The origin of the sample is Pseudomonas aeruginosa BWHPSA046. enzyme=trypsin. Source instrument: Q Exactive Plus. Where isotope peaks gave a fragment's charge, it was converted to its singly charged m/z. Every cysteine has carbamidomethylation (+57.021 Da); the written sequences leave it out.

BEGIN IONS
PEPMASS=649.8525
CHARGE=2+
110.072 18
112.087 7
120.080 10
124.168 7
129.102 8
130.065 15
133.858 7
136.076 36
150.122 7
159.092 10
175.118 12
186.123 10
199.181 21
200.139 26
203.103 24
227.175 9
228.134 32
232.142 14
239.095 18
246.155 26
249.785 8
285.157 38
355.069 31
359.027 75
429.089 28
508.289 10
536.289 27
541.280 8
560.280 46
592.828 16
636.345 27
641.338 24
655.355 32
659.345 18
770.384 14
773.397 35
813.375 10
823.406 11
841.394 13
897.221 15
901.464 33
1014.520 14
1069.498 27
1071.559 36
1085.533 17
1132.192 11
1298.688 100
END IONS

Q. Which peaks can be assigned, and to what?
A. immonium H at 110.07; immonium R-NH3 at 112.09; immonium Y at 136.08; y1 at 175.12; a2 at 200.14; b2 at 228.13; y2 at 232.14; b3 at 285.16; b5-H2O at 508.29; y9^2+ at 536.29; y10^2+ at 592.83; y5 at 636.35; p-NH3^2+ at 641.34; y6 at 773.40; y7 at 901.46; y9 at 1071.56; p at 1298.69

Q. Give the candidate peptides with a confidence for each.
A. NLGIQHLYQGR
Probability correct: 0.99

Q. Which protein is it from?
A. 3-deoxy-D-manno-octulosonate 8-phosphate phosphatase KdsC (ALP65_01220, A0A080VU42), residues 80 to 90; it is shared, with other genes numbering 3.

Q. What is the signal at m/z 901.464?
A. m/z 901.464 is assigned as y7, that is, the last 7 residues (QHLYQGR), charge 1+.